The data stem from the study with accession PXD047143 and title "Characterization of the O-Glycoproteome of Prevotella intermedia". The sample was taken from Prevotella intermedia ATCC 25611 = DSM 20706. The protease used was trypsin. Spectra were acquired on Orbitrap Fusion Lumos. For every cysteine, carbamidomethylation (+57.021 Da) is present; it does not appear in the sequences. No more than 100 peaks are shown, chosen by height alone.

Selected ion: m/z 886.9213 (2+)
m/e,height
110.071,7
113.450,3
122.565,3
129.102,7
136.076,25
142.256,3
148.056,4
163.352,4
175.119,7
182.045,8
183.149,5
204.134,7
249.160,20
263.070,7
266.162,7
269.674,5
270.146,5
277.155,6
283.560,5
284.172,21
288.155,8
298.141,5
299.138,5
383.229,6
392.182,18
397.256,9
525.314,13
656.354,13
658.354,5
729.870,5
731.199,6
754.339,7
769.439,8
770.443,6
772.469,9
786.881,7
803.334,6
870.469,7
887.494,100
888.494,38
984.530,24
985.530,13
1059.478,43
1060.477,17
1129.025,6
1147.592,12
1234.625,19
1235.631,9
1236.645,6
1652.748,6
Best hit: LYDM(+15.99)SYSQLMGALHK (0.99)
Molecular formula: C78H121N19O24S2 | Theoretical neutral mass: 1771.8273 Da | Bonds covered: 10 of 14 | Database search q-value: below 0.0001 | Species: Prevotella intermedia | Observed mass: 1771.828 Da
Identified fragments:
y2 284.17
y3 397.26
y5 525.31
y6 656.35
y7 769.44
y9 984.53
y10 1147.59
y11 1234.63
b2 277.16
b3 392.18
y1-H2O 129.10
y2-H2O 266.16
a2 249.16
int(DM(+15.99)) 263.07
immonium H 110.07
immonium Y 136.08
y7 iso1 770.44
y9 iso1 985.53
y11 iso1 1235.63
y11 iso2 1236.65